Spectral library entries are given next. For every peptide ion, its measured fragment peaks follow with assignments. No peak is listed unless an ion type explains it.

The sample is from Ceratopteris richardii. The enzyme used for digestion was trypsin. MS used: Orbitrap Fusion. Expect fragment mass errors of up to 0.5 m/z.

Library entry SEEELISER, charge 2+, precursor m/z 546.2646
189.01 | 13 "a2+" / 217.18 | 13 "b2+" / 304.10 | 17 "y2+" / 328.14 | 12 "b3-H2O+" / 391.19 | 46 "y3+" / 392.09 | 9 "y3+ 13C" / 475.33 | 11 "b4+" / 504.32 | 29 "y4+" /
537.30 | 100 "prec-H2O++" / 588.05 | 14 "b5+" / 617.30 | 23 "y5+" / 701.23 | 66 "b6+" / 746.35 | 11 "y6+" / 875.49 | 29 "y7+"
Match confidence: 0.99

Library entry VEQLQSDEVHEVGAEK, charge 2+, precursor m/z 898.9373
503.18 | 42 "y5+" / 632.16 | 36 "y6+" / 664.47 | 40 "y12++" / 769.12 | 100 "y7+" / 785.07 | 80 "y14++" / 868.21 | 57 "y8+" / 889.49 | 30 "prec-H2O++" / 997.25 | 25 "y9+" /
1112.30 | 44 "y10+" / 1113.17 | 25 "y10+ 13C" / 1165.32 | 35 "b10+" / 1199.27 | 45 "y11+" / 1294.38 | 58 "b11+" / 1295.32 | 48 "b11+ 13C" / 1521.37 | 26 "b14+" / 1633.48 | 30 "b15-NH3+" /
1650.58 | 24 "b15+"
Match confidence: 0.99